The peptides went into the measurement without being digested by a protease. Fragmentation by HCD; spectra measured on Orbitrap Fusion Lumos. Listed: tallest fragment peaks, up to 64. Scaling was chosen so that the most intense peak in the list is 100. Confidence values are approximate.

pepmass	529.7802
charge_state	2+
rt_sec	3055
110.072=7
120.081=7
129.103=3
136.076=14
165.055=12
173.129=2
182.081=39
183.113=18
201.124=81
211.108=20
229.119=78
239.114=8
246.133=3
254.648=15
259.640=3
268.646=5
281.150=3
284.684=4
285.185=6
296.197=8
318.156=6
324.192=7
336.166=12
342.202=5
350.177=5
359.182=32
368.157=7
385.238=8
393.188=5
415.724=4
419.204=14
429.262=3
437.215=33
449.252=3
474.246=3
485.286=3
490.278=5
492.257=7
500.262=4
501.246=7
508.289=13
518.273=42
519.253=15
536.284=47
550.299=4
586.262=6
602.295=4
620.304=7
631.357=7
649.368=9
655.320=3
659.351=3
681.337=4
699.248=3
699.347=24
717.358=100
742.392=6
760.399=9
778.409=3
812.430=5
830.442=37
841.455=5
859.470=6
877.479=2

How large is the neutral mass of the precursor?
The neutral mass is 1057.546 Da, from (m/z − 1.00728) × 2.

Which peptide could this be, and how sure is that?
EVIPTHTVY
Chance of being right: 99%

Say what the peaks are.
717.36 -> y(6); 201.12 -> a(2); 229.12 -> b(2); 536.28 -> internal PTHTV; 182.08 -> y(1); 830.44 -> y(7); 437.22 -> internal PTHT; 359.18 -> y(6)++; 699.35 -> y(6)-H2O; 211.11 -> b(2)-H2O; 519.25 -> y(4); 136.08 -> imm Y; 336.17 -> internal PTH; 760.40 -> b(7)-H2O; 239.11 -> internal TH; 324.19 -> b(3)-H2O; 620.30 -> y(5); 501.25 -> y(4)-H2O; 110.07 -> imm H; 859.47 -> b(8)-H2O; 318.16 -> internal PTH-H2O; 812.43 -> y(7)-H2O; 342.20 -> b(3); 350.18 -> y(6)-H2O++; 415.72 -> y(7)++; 602.30 -> y(5)-H2O; 449.25 -> internal IPTH; 281.15 -> y(2); 778.41 -> b(7); 659.35 -> b(6)-H2O; 877.48 -> b(8)

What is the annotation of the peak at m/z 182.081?
You are looking at y(1) at m/z 182.081, which corresponds to the last residue (Y), charge 1+.